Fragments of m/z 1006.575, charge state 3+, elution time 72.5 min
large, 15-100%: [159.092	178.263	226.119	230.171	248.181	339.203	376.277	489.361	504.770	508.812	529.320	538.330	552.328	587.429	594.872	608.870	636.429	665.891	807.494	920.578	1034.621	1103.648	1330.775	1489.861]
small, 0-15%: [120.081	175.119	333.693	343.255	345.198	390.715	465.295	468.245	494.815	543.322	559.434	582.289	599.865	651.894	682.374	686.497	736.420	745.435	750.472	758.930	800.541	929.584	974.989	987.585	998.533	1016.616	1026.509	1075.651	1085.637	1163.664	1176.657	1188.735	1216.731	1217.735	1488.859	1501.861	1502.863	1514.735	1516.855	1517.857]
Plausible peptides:
1) [TMT6plex]-K[TMT6plex]VNESSLNWPQLENIGNFIK[TMT6plex]	firm, 99%
Modifications: a TMT 6/10/11-plex tag on the N-terminus, a TMT 6/10/11-plex tag on K1 and a TMT 6/10/11-plex tag on K20; Formula: C129[13C]12H224N31[15N]3O38; Matched intensity: 75%; Cleavages seen: 17 of 19; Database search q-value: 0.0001; Precursor neutral mass: 3016.703 Da; Order not shown by the fragments: P10-L12
Matched peaks: 230.17 (cleaved tag), 665.89 (b8^2+), 376.28 (y1), 807.49 (y5), 1330.78 (b8), 552.33 (b6^2+), 226.12 (int(PQ)), 489.36 (y2), 159.09 (imm(W)), 608.87 (b7^2+), 587.43 (b1), 508.81 (b5^2+), 636.43 (y3), 1103.65 (b6), 1034.62 (y7), 1489.86 (a9 iso1), 339.20 (int(PQL)), 920.58 (y6), 465.30 (b4^2+), 929.58 (b4), 750.47 (y4), 543.32 (b6-H2O^2+), 1016.62 (b5), 1217.74 (b7 iso1), 1488.86 (a9), 1163.66 (y8), 1216.73 (b7), 120.08 (imm(F)), 758.93 (b9^2+), 686.50 (b2), 1075.65 (a6), 468.25 (int(PQLE)), 1502.86 (y11 iso1), 1085.64 (b6-H2O), 582.29 (int(PQLEN)), 599.87 (b7-H2O^2+), 1188.74 (a7), 1517.86 (b9 iso1), 800.54 (b3), 1516.86 (b9), 1501.86 (y11), 559.43 (a1)

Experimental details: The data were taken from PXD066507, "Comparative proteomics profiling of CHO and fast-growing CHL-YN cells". The sample was obtained from Cricetulus griseus. RIPA lysis, DTT/iodoacetamide, SP3 cleanup, on-bead trypsin digestion, TMT10plex labelling, pooling, basic reversed-phase fractionation into 24 fractions; nanoLC C18 90 min gradient, Orbitrap Fusion Lumos, data-dependent top-15 HCD MS2. Sample conditions: tmt channels: CHO-K1-IgG cells, CHL-YN-IgG cells, lung tissue (triplicates); fraction: 24. Proteins were digested with trypsin. How were the spectra acquired? On Orbitrap Fusion Lumos, using HCD.